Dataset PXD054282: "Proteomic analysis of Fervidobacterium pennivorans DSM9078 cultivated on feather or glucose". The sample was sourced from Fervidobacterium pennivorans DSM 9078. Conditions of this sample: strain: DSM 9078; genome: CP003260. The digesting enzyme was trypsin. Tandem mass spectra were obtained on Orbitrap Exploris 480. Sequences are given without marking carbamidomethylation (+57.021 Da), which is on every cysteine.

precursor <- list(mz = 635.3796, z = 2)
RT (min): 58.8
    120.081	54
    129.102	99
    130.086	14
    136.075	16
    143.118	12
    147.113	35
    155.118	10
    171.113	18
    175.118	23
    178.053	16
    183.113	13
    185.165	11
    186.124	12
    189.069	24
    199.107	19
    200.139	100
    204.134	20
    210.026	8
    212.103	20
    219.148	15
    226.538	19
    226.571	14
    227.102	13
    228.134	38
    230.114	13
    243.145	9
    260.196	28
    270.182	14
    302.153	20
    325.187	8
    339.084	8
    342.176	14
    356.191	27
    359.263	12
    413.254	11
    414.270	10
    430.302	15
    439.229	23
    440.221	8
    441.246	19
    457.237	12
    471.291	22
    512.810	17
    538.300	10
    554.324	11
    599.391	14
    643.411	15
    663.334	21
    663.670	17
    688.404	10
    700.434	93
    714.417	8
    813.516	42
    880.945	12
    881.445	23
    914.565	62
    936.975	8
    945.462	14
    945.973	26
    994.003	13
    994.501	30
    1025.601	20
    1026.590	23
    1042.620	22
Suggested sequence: NLQTIGGGVAVIK (high)
Modified residues: none; Error: -0.5 ppm; Explained intensity: 53%; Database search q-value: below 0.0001
Assigned peaks: {"a(2)": 200.14, "y(1)-H2O": 129.10, "y(8)": 700.43, "y(10)": 914.57, "y(9)": 813.52, "b(2)": 228.13, "y(1)": 147.11, "y(2)": 260.20, "b(3)": 356.19, "b(4)-H2O": 439.23, "y(11)": 1042.62, "QT-H2O internal": 212.10, "y(11)-NH3": 1025.60, "IG internal": 171.11, "y(11)-H2O++": 512.81, "y(4)": 430.30, "y(7)": 643.41, "y(1)-NH3": 130.09, "VAV internal": 270.18, "QT internal": 230.11, "b(4)": 457.24, "IG-CO internal": 143.12, "y(3)": 359.26}